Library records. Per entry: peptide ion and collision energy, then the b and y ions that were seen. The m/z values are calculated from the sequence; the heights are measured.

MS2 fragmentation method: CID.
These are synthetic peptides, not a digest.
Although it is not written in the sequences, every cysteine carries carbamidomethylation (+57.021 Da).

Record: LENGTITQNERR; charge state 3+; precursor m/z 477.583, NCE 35
166.114 <6> <y2++>
175.119 <3> <y1>
243.134 <102> <b2>
331.220 <6> <y2>
351.686 <3> <y5++>
357.177 <11> <b3>
402.210 <13> <y6++>
414.198 <6> <b4>
458.752 <25> <y7++>
460.263 <16> <y3>
509.275 <23> <y8++>
515.246 <4> <b5>
537.786 <69> <y9++>
574.306 <7> <y4>
594.808 <999> <y10++>
628.330 <4> <b6>
628.815 <4> <b11++>
659.329 <88> <y11++>
702.364 <1> <y5>
857.436 <2> <b8>
1100.522 <1> <b10>

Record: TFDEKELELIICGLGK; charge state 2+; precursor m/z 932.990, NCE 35
317.218 <23> <y3>
364.150 <97> <b3>
374.240 <150> <y4>
437.265 <7> <y8++>
493.193 <131> <b4>
534.270 <497> <y5>
553.274 <12> <b9++>
558.328 <24> <y10++>
609.816 <17> <b10++>
621.288 <98> <b5>
647.354 <905> <y6>
666.358 <11> <b11++>
686.897 <218> <y12++>
746.374 <19> <b12++>
750.330 <367> <b6>
751.418 <486> <y13++>
760.439 <660> <y7>
774.884 <43> <b13++>
808.932 <397> <y14++>
831.426 <18> <b14++>
859.937 <15> <b15++>
863.415 <371> <b7>
873.523 <814> <y8>
882.466 <70> <y15++>
992.457 <348> <b8>
1002.565 <757> <y9>
1105.541 <410> <b9>
1115.649 <872> <y10>
1218.625 <601> <b10>
1244.692 <999> <y11>
1331.709 <362> <b11>
1372.787 <260> <y12>
1491.740 <98> <b12>
1501.829 <50> <y13>
1548.761 <50> <b13>
1616.856 <70> <y14>
1661.845 <162> <b14>
1718.867 <43> <b15>
1763.925 <1> <y15>

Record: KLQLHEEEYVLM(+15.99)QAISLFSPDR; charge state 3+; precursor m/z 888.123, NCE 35
290.146 <6> <y2>
311.153 <4> <y5++>
370.245 <13> <b3>
375.219 <12> <b6++>
387.199 <140> <y3>
411.211 <8> <y7++>
467.753 <8> <y8++>
474.231 <360> <y4>
483.329 <17> <b4>
503.272 <10> <y9++>
504.261 <26> <b8++>
567.301 <23> <y10++>
585.793 <37> <b9++>
620.388 <29> <b5>
621.299 <330> <y5>
635.327 <101> <b10++>
640.819 <33> <y11++>
691.869 <55> <b11++>
697.361 <63> <y12++>
734.383 <152> <y6>
746.895 <59> <y13++>
749.430 <43> <b6>
765.387 <58> <b12++>
821.415 <437> <y7>
828.427 <65> <y14++>
829.416 <106> <b13++>
864.935 <340> <b14++>
878.473 <26> <b7>
921.477 <562> <b15++>
934.499 <243> <y8>
957.469 <29> <y16++>
964.993 <299> <b16++>
1005.536 <108> <y9>
1007.516 <64> <b8>
1021.535 <406> <b17++>
1021.991 <406> <y17++>
1090.520 <43> <y18++>
1095.069 <999> <b18++>
1133.595 <66> <y10>
1138.585 <462> <b19++>
1147.062 <25> <y19++>
1170.579 <28> <b9>
1211.091 <138> <y20++>
1244.625 <40> <b21++>
1267.633 <16> <y21++>
1269.647 <61> <b10>
1280.630 <51> <y11>
1382.731 <27> <b11>
1393.714 <27> <y12>
1492.783 <3> <y13>
1529.767 <7> <b12>
1655.846 <2> <y14>
1657.825 <1> <b13>
1728.863 <1> <b14>

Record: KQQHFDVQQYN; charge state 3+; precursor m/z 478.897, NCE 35
193.113 <1> <b3++>
257.161 <2> <b2>
296.124 <150> <y2>
335.177 <4> <b5++>
385.219 <4> <b3>
392.690 <12> <b6++>
424.183 <34> <y3>
442.225 <32> <b7++>
506.254 <123> <b8++>
522.278 <3> <b4>
552.241 <7> <y4>
570.283 <668> <b9++>
589.765 <8> <y9++>
651.310 <15> <y5>
651.815 <999> <b10++>
669.347 <4> <b5>
766.337 <1> <y6>
784.374 <2> <b6>
883.442 <3> <b7>
913.405 <1> <y7>
1011.501 <2> <b8>
1050.464 <1> <y8>
1139.559 <1> <b9>
1178.522 <1> <y9>

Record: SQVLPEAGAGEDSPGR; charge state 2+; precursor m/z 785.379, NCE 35
216.098 <1> <b2>
232.140 <1> <y2>
315.166 <198> <b3>
329.193 <27> <y3>
416.225 <39> <y4>
428.250 <166> <b4>
523.231 <3> <y11++>
525.303 <6> <b5>
531.252 <22> <y5>
571.757 <110> <y12++>
628.299 <100> <y13++>
654.346 <23> <b6>
660.295 <19> <y6>
677.833 <51> <y14++>
717.316 <75> <y7>
725.383 <69> <b7>
788.353 <2> <y8>
845.375 <119> <y9>
853.441 <36> <b9>
910.463 <12> <b10>
916.412 <52> <y10>
1039.505 <17> <b11>
1045.454 <16> <y11>
1142.507 <999> <y12>
1154.532 <29> <b12>
1241.564 <33> <b13>
1255.591 <98> <y13>
1338.617 <1> <b14>
1354.660 <38> <y14>
1395.639 <6> <b15>

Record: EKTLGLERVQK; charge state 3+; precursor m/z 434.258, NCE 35
147.113 <38> <y1>
187.624 <14> <y3++>
258.145 <19> <b2>
265.674 <71> <y4++>
275.171 <7> <y2>
330.195 <19> <y5++>
359.193 <8> <b3>
374.240 <8> <y3>
386.216 <14> <b7++>
386.737 <25> <y6++>
415.248 <310> <y7++>
464.267 <4> <b8++>
471.790 <167> <y8++>
472.277 <167> <b4>
513.801 <51> <b9++>
522.314 <999> <y9++>
529.298 <1> <b5>
530.341 <11> <y4>
577.830 <179> <b10++>
586.362 <34> <y10++>
642.382 <14> <b6>
659.383 <16> <y5>
771.425 <7> <b7>
772.468 <2> <y6>
829.489 <10> <y7>
942.573 <1> <y8>
1026.594 <1> <b9>

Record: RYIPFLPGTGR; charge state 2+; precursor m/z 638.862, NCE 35
232.140 <21> <y2>
244.135 <2> <y5++>
320.172 <75> <b2>
333.188 <9> <y3>
339.192 <3> <b5++>
374.211 <23> <y7++>
390.210 <26> <y4>
422.737 <44> <y8++>
433.256 <203> <b3>
444.261 <8> <b7++>
479.279 <21> <y9++>
487.262 <353> <y5>
523.295 <3> <b9++>
530.309 <16> <b4>
551.806 <7> <b10++>
600.346 <81> <y6>
677.377 <170> <b5>
747.415 <55> <y7>
790.461 <999> <b6>
844.468 <872> <y8>
887.514 <12> <b7>
944.535 <68> <b8>
957.552 <284> <y9>
1045.583 <63> <b9>
1102.604 <223> <b10>
1120.615 <725> <y10>

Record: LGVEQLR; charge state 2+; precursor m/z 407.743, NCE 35
171.113 <181> <b2>
175.119 <111> <y1>
270.181 <157> <b3>
273.156 <5> <y4++>
288.203 <165> <y2>
322.690 <529> <y5++>
351.201 <33> <y6++>
399.224 <174> <b4>
416.262 <361> <y3>
527.282 <69> <b5>
545.304 <999> <y4>
640.366 <54> <b6>
644.373 <501> <y5>
701.394 <610> <y6>

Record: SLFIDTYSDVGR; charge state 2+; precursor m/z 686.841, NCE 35
201.123 <38> <b2>
232.140 <101> <y2>
331.209 <117> <y3>
348.192 <502> <b3>
399.193 <17> <y7++>
446.236 <228> <y4>
456.707 <6> <y8++>
461.276 <265> <b4>
513.249 <25> <y9++>
533.268 <516> <y5>
576.303 <178> <b5>
586.783 <853> <y10++>
643.325 <30> <y11++>
677.350 <865> <b6>
696.331 <335> <y6>
797.379 <349> <y7>
840.414 <158> <b7>
912.406 <999> <y8>
927.446 <113> <b8>
1025.490 <483> <y9>
1042.473 <85> <b9>
1141.541 <123> <b10>
1172.558 <266> <y10>
1198.563 <58> <b11>

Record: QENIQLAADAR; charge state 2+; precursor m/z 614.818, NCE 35
175.119 <36> <y1>
246.156 <555> <y2>
252.132 <8> <y5++>
258.108 <173> <b2>
361.183 <343> <y3>
372.151 <60> <b3>
429.246 <61> <y8++>
432.220 <517> <y4>
485.235 <180> <b4>
486.267 <130> <y9++>
503.257 <937> <y5>
550.788 <106> <y10++>
616.341 <1> <y6>
726.378 <123> <b6>
744.400 <999> <y7>
797.415 <159> <b7>
857.484 <151> <y8>
868.452 <78> <b8>
971.527 <293> <y9>
983.479 <190> <b9>
1054.516 <71> <b10>
1100.569 <39> <y10>

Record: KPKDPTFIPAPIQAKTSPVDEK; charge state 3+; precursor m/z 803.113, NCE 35
226.155 <15> <b2>
235.142 <1> <b4++>
245.629 <6> <y4++>
276.155 <123> <y2>
294.155 <6> <y5++>
334.192 <1> <b6++>
337.671 <4> <y6++>
354.250 <36> <b3>
388.195 <3> <y7++>
391.182 <39> <y3>
407.727 <18> <b7++>
452.243 <36> <y8++>
464.269 <34> <b8++>
469.277 <117> <b4>
490.251 <23> <y4>
512.795 <41> <b9++>
548.313 <72> <b10++>
551.791 <29> <y10++>
566.330 <17> <b5>
587.304 <105> <y5>
596.840 <46> <b11++>
608.333 <19> <y11++>
653.382 <49> <b12++>
656.859 <470> <y12++>
674.336 <144> <y6>
692.378 <47> <y13++>
717.411 <128> <b13++>
740.904 <539> <y14++>
752.930 <97> <b14++>
775.383 <477> <y7>
814.446 <56> <b7>
816.977 <65> <b15++>
867.501 <72> <b16++>
870.980 <49> <y16++>
903.478 <184> <y8>
911.017 <93> <b17++>
921.504 <66> <y17++>
927.530 <422> <b8>
959.543 <8> <b18++>
970.030 <840> <y18++>
974.515 <183> <y9>
1009.078 <59> <b19++>
1024.583 <36> <b9>
1027.544 <322> <y19++>
1066.591 <999> <b20++>
1091.591 <287> <y20++>
1095.620 <304> <b10>
1102.574 <100> <y10>
1131.112 <168> <b21++>
1140.118 <54> <y21++>
1192.672 <6> <b11>
1215.658 <38> <y11>
1305.757 <63> <b12>
1312.711 <143> <y12>
1383.748 <25> <y13>
1433.815 <20> <b13>
1480.801 <190> <y14>
1504.852 <9> <b14>
1593.885 <10> <y15>
1632.947 <1> <b15>

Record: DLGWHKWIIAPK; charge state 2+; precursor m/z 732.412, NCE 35
229.118 <24> <b2>
244.166 <356> <y2>
286.140 <40> <b3>
315.203 <217> <y3>
369.190 <8> <b6++>
428.276 <131> <y7++>
428.287 <131> <y4>
462.230 <35> <b7++>
472.219 <68> <b4>
496.806 <120> <y8++>
541.371 <151> <y5>
575.314 <52> <b9++>
589.845 <59> <y9++>
609.278 <212> <b5>
610.832 <70> <b10++>
618.356 <358> <y10++>
659.359 <85> <b11++>
674.898 <999> <y11++>
727.450 <80> <y6>
737.373 <17> <b6>
855.545 <278> <y7>
923.452 <89> <b7>
992.604 <454> <y8>
1036.536 <126> <b8>
1149.620 <249> <b9>
1178.683 <22> <y9>
1220.657 <715> <b10>
1235.705 <48> <y10>
1317.710 <40> <b11>

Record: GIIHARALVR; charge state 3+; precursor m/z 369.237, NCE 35
171.113 <48> <b2>
175.119 <7> <y1>
194.139 <1> <y3++>
211.132 <3> <b4++>
229.658 <1> <y4++>
274.187 <4> <y2>
284.197 <9> <b3>
307.708 <11> <y5++>
324.701 <19> <b6++>
343.227 <74> <y6++>
360.219 <10> <b7++>
387.271 <3> <y3>
411.756 <370> <y7++>
416.761 <6> <b8++>
421.256 <15> <b4>
458.309 <9> <y4>
466.295 <7> <b9++>
468.299 <999> <y8++>
492.293 <3> <b5>
524.841 <3> <y9++>
614.410 <1> <y5>
648.394 <3> <b6>
685.447 <1> <y6>
719.431 <1> <b7>
832.515 <1> <b8>

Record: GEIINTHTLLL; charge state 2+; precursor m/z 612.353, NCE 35
187.071 <14> <b2>
245.186 <110> <y2>
300.155 <53> <b3>
358.270 <4> <y3>
383.198 <4> <b7++>
406.237 <1> <y7++>
413.239 <34> <b4>
433.722 <7> <b8++>
459.318 <39> <y4>
462.779 <8> <y8++>
490.264 <172> <b9++>
519.321 <42> <y9++>
527.282 <17> <b5>
546.806 <999> <b10++>
583.843 <86> <y10++>
596.377 <27> <y5>
628.330 <6> <b6>
697.424 <36> <y6>
765.389 <35> <b7>
811.467 <96> <y7>
866.437 <36> <b8>
924.551 <53> <y8>
979.521 <362> <b9>
1037.635 <16> <y9>
1092.605 <128> <b10>
1166.678 <1> <y10>